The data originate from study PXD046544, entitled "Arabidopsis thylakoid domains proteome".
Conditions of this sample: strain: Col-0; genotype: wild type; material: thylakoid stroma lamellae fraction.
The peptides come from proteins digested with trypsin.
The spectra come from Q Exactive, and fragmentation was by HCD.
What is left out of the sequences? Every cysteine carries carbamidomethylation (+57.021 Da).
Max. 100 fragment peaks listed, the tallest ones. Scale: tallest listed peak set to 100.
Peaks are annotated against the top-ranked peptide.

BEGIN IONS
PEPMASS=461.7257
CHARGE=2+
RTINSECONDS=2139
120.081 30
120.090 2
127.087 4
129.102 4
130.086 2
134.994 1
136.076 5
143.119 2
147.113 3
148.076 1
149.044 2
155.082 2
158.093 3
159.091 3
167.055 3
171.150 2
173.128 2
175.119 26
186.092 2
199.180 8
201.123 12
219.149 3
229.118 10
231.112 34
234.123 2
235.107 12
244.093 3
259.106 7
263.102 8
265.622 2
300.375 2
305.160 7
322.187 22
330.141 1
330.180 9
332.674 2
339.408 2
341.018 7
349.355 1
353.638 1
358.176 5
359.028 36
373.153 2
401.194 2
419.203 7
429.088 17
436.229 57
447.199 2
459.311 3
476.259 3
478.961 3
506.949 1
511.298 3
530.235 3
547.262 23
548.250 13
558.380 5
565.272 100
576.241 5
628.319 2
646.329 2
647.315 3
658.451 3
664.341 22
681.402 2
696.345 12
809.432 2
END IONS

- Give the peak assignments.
  120.081 imm. F, 158.093 y1-NH3, 175.119 y1, 201.123 internal-VE-CO, 229.118 internal-VE, 231.112 a2, 244.093 internal-EN, 259.106 b2, 305.160 y2-NH3, 322.187 y2, 330.180 a3, 332.674 y5^2, 358.176 b3, 419.203 y3-NH3, 436.229 y3, 547.262 y4-H2O, 548.250 y4-NH3, 565.272 y4, 646.329 y5-H2O, 647.315 y5-NH3, 664.341 y5

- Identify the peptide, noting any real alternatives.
  * (pyro)-QFVENFR (near certain, 99%)

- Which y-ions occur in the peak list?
  y1, y2, y3, y4 and y5.

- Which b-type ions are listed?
  b2 and b3.

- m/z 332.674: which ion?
  m/z 332.674 is due to y5^2, that is, the last 5 residues (VENFR), charge 2+.